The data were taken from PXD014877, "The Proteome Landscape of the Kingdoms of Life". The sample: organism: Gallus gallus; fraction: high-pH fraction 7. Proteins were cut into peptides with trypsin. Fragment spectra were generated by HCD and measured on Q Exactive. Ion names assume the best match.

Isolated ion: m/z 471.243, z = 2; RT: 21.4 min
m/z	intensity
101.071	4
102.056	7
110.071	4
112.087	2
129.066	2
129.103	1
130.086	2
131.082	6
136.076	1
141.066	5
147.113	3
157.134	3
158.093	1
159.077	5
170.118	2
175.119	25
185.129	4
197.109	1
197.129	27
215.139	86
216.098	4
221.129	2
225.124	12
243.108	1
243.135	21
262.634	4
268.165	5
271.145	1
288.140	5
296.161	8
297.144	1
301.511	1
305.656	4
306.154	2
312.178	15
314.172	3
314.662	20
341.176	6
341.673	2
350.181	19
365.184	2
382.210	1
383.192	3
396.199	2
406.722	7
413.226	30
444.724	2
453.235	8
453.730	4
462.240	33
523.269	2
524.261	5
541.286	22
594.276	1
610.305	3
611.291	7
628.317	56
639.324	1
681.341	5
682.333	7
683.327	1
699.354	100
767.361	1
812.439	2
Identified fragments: {"y1 +R": 175.119, "y2 +H": 312.178, "y3 +T": 413.226, "y4 +Q": 541.286, "y4²⁺": 271.145, "y5 +S": 628.317, "y5²⁺": 314.662, "y6 +A": 699.354, "y6²⁺": 350.181, "y7 +L": 812.439, "y7²⁺": 406.722, "b2 +EL": 243.135, "b3 +A": 314.172, "y1-NH3": 158.093, "y3-NH3": 396.199, "y4-H2O": 523.269, "y4-NH3": 524.261, "y4-NH3²⁺": 262.634, "y5-H2O": 610.305, "y5-NH3": 611.291, "y5-H2O²⁺": 305.656, "y6-H2O": 681.341, "y6-NH3": 682.333, "y6-H2O²⁺": 341.176, "b2-H2O": 225.124, "b3-H2O": 296.161, "b4-H2O": 383.192, "a1": 102.056, "a2": 215.139, "precursor-H2O²⁺": 462.240, "AS-CO internal": 131.082, "AS-H2O internal": 141.066, "LA-CO internal": 157.134, "AS internal": 159.077, "LA internal": 185.129, "SQ internal": 216.098, "imm Q": 101.071, "imm H": 110.071, "imm R-NH3": 112.087}
Leading candidate: ELASQTHR
Confidence in the match: firm, 99%
PTMs: none; Molecular formula: C38H64N14O14; Calculated mass: 940.4726 Da; Bonds covered: 7 of 7; Order not shown by the fragments: none